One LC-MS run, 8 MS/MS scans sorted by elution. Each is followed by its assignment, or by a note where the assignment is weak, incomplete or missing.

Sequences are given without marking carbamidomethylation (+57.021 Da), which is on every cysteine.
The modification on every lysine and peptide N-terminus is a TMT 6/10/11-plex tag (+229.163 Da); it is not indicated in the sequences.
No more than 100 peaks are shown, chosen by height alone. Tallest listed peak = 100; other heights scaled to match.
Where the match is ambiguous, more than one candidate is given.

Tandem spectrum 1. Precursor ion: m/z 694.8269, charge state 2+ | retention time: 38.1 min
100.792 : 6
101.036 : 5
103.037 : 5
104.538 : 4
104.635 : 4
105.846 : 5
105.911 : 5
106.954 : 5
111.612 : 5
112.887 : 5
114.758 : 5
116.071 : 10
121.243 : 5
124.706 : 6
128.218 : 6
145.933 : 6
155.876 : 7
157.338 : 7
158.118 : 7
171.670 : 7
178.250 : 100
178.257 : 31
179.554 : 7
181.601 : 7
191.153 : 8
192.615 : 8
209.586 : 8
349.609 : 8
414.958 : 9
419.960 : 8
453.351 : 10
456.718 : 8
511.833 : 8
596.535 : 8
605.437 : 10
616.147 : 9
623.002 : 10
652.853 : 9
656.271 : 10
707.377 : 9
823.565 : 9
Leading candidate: no peptide assigned

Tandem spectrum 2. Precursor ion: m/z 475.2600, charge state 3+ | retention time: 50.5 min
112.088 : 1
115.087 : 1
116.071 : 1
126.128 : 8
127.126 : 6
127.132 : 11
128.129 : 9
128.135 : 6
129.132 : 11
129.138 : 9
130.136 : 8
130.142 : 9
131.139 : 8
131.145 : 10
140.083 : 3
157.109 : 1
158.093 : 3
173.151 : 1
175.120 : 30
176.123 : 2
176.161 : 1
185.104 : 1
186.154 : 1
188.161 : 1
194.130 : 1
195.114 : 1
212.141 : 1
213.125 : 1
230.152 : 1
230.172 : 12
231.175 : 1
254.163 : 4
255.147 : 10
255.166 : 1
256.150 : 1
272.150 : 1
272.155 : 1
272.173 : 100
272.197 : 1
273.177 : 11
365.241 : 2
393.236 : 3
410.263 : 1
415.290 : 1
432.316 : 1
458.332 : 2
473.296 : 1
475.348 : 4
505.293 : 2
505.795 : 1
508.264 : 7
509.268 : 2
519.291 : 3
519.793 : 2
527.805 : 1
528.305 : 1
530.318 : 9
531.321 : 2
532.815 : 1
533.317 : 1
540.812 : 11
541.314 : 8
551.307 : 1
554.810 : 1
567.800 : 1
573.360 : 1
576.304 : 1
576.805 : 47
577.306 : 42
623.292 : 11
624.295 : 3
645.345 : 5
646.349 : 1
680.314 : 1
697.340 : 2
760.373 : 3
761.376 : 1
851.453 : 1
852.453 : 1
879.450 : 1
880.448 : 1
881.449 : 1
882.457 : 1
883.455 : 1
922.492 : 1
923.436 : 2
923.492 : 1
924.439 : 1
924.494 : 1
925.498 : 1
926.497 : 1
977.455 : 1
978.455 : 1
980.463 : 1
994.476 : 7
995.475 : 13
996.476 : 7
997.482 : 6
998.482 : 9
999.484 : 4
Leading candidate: YDDGKDPR, confident, 99%
Share of listed intensity explained: 77%
Assigned peaks: 112.088 [Imm-R-NH3]; 126.128 [reporter]; 127.126 [reporter]; 127.132 [reporter]; 128.129 [reporter]; 128.135 [reporter]; 129.132 [reporter]; 129.138 [reporter]; 130.136 [reporter]; 130.142 [reporter]; 131.139 [reporter]; 131.145 [reporter]; 157.109 [y1-H2O]; 158.093 [y1-NH3]; 175.120 [y1]; 176.123 [y1 iso1]; 230.172 [whole tag]; 231.175 [whole tag iso1]; 254.163 [y2-H2O]; 255.147 [y2-NH3]; 255.166 [y2-H2O iso1]; 256.150 [y2-NH3 iso1]; 272.173 [y2]; 273.177 [y2 iso1]; 365.241 [a1]; 393.236 [b1]; 415.290 [internal GK]; 473.296 [internal KD]; 508.264 [b2]; 509.268 [b2 iso1]; 519.291 [b5++]; 519.793 [b5++ iso1]; 530.318 [internal DGK]; 531.321 [internal DGK iso1]; 567.800 [b6-H2O++]; 576.805 [b6++]; 577.306 [b6++ iso1]; 623.292 [b3]; 624.295 [b3 iso1]; 645.345 [internal DDGK]; 646.349 [internal DDGK iso1]; 680.314 [b4]

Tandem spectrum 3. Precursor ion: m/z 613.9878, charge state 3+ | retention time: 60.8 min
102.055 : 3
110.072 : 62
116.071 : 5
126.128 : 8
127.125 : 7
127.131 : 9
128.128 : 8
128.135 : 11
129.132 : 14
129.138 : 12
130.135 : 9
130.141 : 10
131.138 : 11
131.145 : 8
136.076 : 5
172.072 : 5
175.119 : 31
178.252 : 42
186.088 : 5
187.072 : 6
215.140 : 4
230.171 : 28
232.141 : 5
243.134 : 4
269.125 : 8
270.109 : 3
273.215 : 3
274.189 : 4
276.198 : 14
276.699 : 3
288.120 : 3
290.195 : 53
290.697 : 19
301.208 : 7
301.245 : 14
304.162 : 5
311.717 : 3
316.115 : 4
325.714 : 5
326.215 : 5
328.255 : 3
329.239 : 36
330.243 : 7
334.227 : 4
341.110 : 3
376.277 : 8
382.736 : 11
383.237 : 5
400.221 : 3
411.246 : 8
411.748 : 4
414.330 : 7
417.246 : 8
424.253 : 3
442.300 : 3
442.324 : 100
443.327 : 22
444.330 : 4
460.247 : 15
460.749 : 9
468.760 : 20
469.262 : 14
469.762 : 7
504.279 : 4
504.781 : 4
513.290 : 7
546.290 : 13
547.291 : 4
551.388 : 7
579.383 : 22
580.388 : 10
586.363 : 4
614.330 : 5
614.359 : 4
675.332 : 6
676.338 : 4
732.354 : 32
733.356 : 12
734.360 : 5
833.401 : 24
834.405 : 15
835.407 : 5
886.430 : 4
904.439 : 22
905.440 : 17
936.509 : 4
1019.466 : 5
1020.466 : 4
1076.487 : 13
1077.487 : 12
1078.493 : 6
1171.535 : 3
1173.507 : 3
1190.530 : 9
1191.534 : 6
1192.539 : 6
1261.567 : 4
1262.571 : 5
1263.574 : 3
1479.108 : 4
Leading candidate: VLHANGDATGEEIER, confident, 99%
Share of listed intensity explained: 86%
Assigned peaks: 102.055 [Imm-E]; 110.072 [Imm-H]; 126.128 [reporter]; 127.125 [reporter]; 127.131 [reporter]; 128.128 [reporter]; 128.135 [reporter]; 129.132 [reporter]; 129.138 [reporter]; 130.135 [reporter]; 130.141 [reporter]; 131.138 [reporter]; 131.145 [reporter]; 172.072 [internal NG]; 175.119 [y1]; 186.088 [internal AN]; 187.072 [internal DA]; 215.140 [internal EI-CO]; 230.171 [whole tag]; 243.134 [internal EI]; 270.109 [internal DAT-H2O]; 288.120 [internal DAT]; 290.195 [b3++]; 290.697 [b3++ iso1]; 301.245 [a1]; 304.162 [y2]; 316.115 [internal GEE]; 325.714 [b4++]; 329.239 [b1]; 330.243 [b1 iso1]; 382.736 [b5++]; 383.237 [b5++ iso1]; 400.221 [y3-NH3]; 411.246 [b6++]; 411.748 [b6++ iso1]; 414.330 [a2]; 417.246 [y3]; 442.324 [b2]; 443.327 [b2 iso1]; 444.330 [b2 iso2]; 460.247 [b7-NH3++]; 460.749 [b7-NH3++ iso1]; 468.760 [b7++]; 469.262 [b7++ iso1]; 469.762 [b7++ iso2]; 504.279 [b8++]; 504.781 [b8++ iso1]; 546.290 [y4]; 547.291 [y4 iso1]; 551.388 [a3]; 579.383 [b3]; 580.388 [b3 iso1]; 675.332 [y5]; 676.338 [y5 iso1]; 732.354 [y6]; 733.356 [y6 iso1]; 734.360 [y6 iso2]; 833.401 [y7]; 834.405 [y7 iso1]; 835.407 [y7 iso2]; 886.430 [y8-H2O]; 904.439 [y8]; 905.440 [y8 iso1]; 936.509 [b7]; 1019.466 [y9]; 1020.466 [y9 iso1]; 1076.487 [y10]; 1077.487 [y10 iso1]; 1078.493 [y10 iso2]; 1173.507 [y11-NH3]; 1190.530 [y11]; 1191.534 [y11 iso1]; 1192.539 [y11 iso2]; 1261.567 [y12]; 1262.571 [y12 iso1]; 1263.574 [y12 iso2]

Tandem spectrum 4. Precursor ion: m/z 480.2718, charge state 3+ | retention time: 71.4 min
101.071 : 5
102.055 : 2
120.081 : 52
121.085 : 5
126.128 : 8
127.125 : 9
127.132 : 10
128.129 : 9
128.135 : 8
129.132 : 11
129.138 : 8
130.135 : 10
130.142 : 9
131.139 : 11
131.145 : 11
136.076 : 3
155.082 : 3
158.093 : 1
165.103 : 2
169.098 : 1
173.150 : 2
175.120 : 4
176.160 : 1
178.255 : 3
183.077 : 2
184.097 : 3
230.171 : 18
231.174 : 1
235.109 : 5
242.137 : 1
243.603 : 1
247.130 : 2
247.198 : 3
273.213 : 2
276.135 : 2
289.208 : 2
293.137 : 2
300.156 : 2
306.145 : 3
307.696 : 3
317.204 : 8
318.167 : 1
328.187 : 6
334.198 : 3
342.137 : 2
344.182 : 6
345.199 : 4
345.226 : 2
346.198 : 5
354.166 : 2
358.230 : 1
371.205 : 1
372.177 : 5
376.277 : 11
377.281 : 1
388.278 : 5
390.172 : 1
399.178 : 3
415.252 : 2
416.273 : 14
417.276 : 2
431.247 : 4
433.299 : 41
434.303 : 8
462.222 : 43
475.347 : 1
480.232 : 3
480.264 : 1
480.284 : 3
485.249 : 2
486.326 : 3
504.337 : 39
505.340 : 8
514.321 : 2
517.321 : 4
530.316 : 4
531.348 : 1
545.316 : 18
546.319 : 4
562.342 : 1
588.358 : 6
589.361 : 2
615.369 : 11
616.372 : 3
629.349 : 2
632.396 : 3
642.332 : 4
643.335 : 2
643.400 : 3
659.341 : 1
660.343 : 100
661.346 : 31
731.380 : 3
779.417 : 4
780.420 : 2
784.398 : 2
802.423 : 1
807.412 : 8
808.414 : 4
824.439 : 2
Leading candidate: SVEDFQAGK, confident, 99%
Share of listed intensity explained: 75%
Assigned peaks: 101.071 [Imm-Q]; 102.055 [Imm-E]; 120.081 [Imm-F]; 121.085 [Imm-F iso1]; 126.128 [reporter]; 127.125 [reporter]; 127.132 [reporter]; 128.129 [reporter]; 128.135 [reporter]; 129.132 [reporter]; 129.138 [reporter]; 130.135 [reporter]; 130.142 [reporter]; 131.139 [reporter]; 131.145 [reporter]; 230.171 [whole tag]; 231.174 [whole tag iso1]; 276.135 [internal FQ]; 289.208 [a1]; 317.204 [b1]; 376.277 [y1]; 377.281 [y1 iso1]; 388.278 [a2]; 416.273 [b2]; 417.276 [b2 iso1]; 433.299 [y2]; 434.303 [y2 iso1]; 486.326 [y3-H2O]; 504.337 [y3]; 505.340 [y3 iso1]; 517.321 [a3]; 545.316 [b3]; 546.319 [b3 iso1]; 615.369 [y4-NH3]; 616.372 [y4-NH3 iso1]; 632.396 [y4]; 642.332 [b4-H2O]; 643.335 [b4-H2O iso1]; 660.343 [b4]; 661.346 [b4 iso1]; 779.417 [a5]; 780.420 [a5 iso1]; 807.412 [b5]; 808.414 [b5 iso1]

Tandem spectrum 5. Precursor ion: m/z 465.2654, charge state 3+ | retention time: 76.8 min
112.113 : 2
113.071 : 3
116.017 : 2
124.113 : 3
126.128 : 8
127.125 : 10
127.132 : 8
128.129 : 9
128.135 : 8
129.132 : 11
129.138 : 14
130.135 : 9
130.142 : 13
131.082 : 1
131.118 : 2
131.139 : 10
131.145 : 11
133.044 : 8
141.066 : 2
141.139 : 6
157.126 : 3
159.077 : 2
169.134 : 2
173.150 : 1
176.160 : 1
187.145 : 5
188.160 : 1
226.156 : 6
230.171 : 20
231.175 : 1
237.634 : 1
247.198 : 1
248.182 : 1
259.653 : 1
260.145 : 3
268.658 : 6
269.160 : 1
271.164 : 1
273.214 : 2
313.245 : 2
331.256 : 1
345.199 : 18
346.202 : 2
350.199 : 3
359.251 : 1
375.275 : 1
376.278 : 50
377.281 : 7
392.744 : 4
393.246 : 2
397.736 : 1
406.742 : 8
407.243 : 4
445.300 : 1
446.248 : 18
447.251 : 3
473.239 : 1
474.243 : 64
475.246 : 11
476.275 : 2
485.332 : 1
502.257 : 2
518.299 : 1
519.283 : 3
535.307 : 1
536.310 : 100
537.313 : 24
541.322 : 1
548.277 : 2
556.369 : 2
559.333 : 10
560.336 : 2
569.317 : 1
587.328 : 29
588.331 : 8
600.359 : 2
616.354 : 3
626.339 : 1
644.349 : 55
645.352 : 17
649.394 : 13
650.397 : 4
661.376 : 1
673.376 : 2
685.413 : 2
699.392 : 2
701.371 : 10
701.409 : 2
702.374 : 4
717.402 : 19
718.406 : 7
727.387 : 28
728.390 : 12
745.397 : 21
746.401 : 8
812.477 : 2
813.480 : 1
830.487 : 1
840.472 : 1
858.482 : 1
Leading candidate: DELGTLCK, confident, 99%
Share of listed intensity explained: 86%
Assigned peaks: 126.128 [reporter]; 127.125 [reporter]; 127.132 [reporter]; 128.129 [reporter]; 128.135 [reporter]; 129.132 [reporter]; 129.138 [reporter]; 130.135 [reporter]; 130.142 [reporter]; 131.082 [internal GT-CO]; 131.139 [reporter]; 131.145 [reporter]; 133.044 [Imm-C(cam)]; 141.066 [internal GT-H2O]; 159.077 [internal GT]; 230.171 [whole tag]; 231.175 [whole tag iso1]; 260.145 [y2-NH3++]; 268.658 [y2++]; 269.160 [y2++ iso1]; 345.199 [b1]; 346.202 [b1 iso1]; 359.251 [y1-NH3]; 376.278 [y1]; 377.281 [y1 iso1]; 446.248 [a2]; 447.251 [a2 iso1]; 474.243 [b2]; 475.246 [b2 iso1]; 518.299 [y2-H2O]; 519.283 [y2-NH3]; 536.310 [y2]; 537.313 [y2 iso1]; 559.333 [a3]; 560.336 [a3 iso1]; 569.317 [b3-H2O]; 587.328 [b3]; 588.331 [b3 iso1]; 616.354 [a4]; 626.339 [b4-H2O]; 644.349 [b4]; 645.352 [b4 iso1]; 649.394 [y3]; 650.397 [y3 iso1]; 717.402 [a5]; 718.406 [a5 iso1]; 727.387 [b5-H2O]; 728.390 [b5-H2O iso1]; 745.397 [b5]; 746.401 [b5 iso1]; 830.487 [a6]; 840.472 [b6-H2O]; 858.482 [b6]

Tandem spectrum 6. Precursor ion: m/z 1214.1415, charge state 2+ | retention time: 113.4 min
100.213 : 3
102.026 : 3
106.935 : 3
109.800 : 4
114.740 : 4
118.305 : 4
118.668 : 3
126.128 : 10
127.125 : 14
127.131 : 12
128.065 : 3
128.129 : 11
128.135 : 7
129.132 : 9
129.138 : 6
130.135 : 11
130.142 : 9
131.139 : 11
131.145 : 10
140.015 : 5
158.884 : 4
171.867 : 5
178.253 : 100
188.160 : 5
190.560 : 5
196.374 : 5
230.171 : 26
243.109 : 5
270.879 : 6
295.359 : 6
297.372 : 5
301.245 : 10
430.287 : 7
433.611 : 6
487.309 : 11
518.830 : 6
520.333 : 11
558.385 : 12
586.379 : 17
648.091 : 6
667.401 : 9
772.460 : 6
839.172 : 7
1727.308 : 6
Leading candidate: VTGVWLNAEGLM(ox)DEFGSK, probable, 90%
Share of listed intensity explained: 52%
Assigned peaks: 126.128 [reporter]; 127.125 [reporter]; 127.131 [reporter]; 128.129 [reporter]; 128.135 [reporter]; 129.132 [reporter]; 129.138 [reporter]; 130.135 [reporter]; 130.142 [reporter]; 131.139 [reporter]; 131.145 [reporter]; 230.171 [whole tag]; 301.245 [a1]; 430.287 [b2]; 487.309 [b3]; 520.333 [y3]; 558.385 [a4]; 586.379 [b4]; 667.401 [y4]; 772.460 [b5]

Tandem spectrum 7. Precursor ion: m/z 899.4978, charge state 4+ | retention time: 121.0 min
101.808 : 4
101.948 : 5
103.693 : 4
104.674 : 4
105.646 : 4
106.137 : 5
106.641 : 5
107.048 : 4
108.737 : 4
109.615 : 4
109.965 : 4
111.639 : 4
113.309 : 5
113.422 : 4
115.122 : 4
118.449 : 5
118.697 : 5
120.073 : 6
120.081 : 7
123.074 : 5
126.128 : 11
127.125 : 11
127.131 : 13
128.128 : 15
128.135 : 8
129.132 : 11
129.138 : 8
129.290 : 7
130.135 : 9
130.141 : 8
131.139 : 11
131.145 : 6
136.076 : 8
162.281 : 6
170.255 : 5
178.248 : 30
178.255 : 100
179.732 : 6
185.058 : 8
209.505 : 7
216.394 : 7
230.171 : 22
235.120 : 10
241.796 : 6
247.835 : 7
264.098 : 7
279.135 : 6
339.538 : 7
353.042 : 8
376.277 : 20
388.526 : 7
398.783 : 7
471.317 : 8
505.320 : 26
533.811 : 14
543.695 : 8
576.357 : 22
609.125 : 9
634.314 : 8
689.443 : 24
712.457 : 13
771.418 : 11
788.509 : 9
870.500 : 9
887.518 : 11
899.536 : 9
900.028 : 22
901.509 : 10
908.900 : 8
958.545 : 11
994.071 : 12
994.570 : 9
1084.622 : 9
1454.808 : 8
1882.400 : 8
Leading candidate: EQGLNVTLVEAAPHILAPFDTDM(ox)VVLAEK, probable, 90%
Share of listed intensity explained: 36%
Assigned peaks: 120.081 [Imm-F]; 126.128 [reporter]; 127.125 [reporter]; 127.131 [reporter]; 128.128 [reporter]; 128.135 [reporter]; 129.132 [reporter]; 129.138 [reporter]; 130.135 [reporter]; 130.141 [reporter]; 131.139 [reporter]; 131.145 [reporter]; 230.171 [whole tag]; 376.277 [y1]; 505.320 [y2]; 576.357 [y3]; 689.443 [y4]; 771.418 [b5]; 788.509 [y5]; 901.509 [b15++]; 1084.622 [b8]; 1454.808 [b12]

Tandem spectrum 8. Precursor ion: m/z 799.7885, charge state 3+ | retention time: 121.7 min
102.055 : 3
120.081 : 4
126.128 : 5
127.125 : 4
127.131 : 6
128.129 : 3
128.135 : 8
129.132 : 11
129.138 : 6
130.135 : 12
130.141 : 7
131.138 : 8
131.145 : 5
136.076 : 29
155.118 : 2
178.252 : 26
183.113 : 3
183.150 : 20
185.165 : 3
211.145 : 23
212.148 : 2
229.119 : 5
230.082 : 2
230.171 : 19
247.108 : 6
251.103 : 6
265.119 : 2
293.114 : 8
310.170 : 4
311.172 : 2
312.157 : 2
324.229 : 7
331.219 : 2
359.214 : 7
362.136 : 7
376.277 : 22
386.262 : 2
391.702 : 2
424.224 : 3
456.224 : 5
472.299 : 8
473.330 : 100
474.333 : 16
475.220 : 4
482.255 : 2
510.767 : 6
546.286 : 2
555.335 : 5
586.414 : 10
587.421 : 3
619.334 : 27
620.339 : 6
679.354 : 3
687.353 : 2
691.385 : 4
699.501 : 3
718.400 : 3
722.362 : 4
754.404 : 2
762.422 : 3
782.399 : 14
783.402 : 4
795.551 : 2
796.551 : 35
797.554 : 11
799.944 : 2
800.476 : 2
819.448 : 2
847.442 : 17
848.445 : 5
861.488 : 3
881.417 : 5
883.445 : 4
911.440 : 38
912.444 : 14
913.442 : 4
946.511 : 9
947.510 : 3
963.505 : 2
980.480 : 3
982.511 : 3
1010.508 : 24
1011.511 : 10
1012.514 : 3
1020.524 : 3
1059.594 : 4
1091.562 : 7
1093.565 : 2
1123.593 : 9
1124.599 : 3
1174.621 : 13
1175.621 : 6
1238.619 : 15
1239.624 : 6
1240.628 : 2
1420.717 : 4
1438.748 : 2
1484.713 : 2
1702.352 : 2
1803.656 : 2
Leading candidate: ELM(ox)YEVLDYTVPLLPK, confident, 99%
Share of listed intensity explained: 82%
Assigned peaks: 102.055 [Imm-E]; 126.128 [reporter]; 127.125 [reporter]; 127.131 [reporter]; 128.129 [reporter]; 128.135 [reporter]; 129.132 [reporter]; 129.138 [reporter]; 130.135 [reporter]; 130.141 [reporter]; 131.138 [reporter]; 131.145 [reporter]; 136.076 [Imm-Y]; 183.150 [internal PL-CO]; 211.145 [internal PL]; 212.148 [internal PL iso1]; 229.119 [internal EV]; 230.171 [whole tag]; 247.108 [internal YT-H2O]; 265.119 [internal YT]; 293.114 [internal YE]; 324.229 [internal PLL]; 331.219 [a1]; 359.214 [b1]; 376.277 [y1]; 472.299 [b2]; 473.330 [y2]; 474.333 [y2 iso1]; 555.335 [b3-CH4SO]; 586.414 [y3]; 587.421 [y3 iso1]; 619.334 [b3]; 620.339 [b3 iso1]; 699.501 [y4]; 718.400 [b4-CH4SO]; 754.404 [a4]; 782.399 [b4]; 783.402 [b4 iso1]; 796.551 [y5]; 797.554 [y5 iso1]; 847.442 [b5-CH4SO]; 848.445 [b5-CH4SO iso1]; 883.445 [a5]; 911.440 [b5]; 912.444 [b5 iso1]; 913.442 [b5 iso2]; 946.511 [b6-CH4SO]; 947.510 [b6-CH4SO iso1]; 982.511 [a6]; 1010.508 [b6]; 1011.511 [b6 iso1]; 1012.514 [b6 iso2]; 1059.594 [b7-CH4SO]; 1123.593 [b7]; 1124.599 [b7 iso1]; 1174.621 [b8-CH4SO]; 1175.621 [b8-CH4SO iso1]; 1238.619 [b8]; 1239.624 [b8 iso1]; 1240.628 [b8 iso2]; 1484.713 [b10-H2O]

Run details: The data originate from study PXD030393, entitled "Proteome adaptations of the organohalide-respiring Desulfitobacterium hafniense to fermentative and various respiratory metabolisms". The sample comes from Desulfitobacterium hafniense DCB-2. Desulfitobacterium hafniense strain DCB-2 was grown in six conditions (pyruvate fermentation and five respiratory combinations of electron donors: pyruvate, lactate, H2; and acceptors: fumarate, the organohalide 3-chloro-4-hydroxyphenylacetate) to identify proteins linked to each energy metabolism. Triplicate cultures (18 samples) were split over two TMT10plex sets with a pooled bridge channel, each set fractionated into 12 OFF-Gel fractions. Sample conditions: strain: DCB-2; material: cells; extract: OFF-Gel peptide fraction; fraction: 01. The digest was prepared with trypsin. Setup: Orbitrap Fusion Lumos, HCD.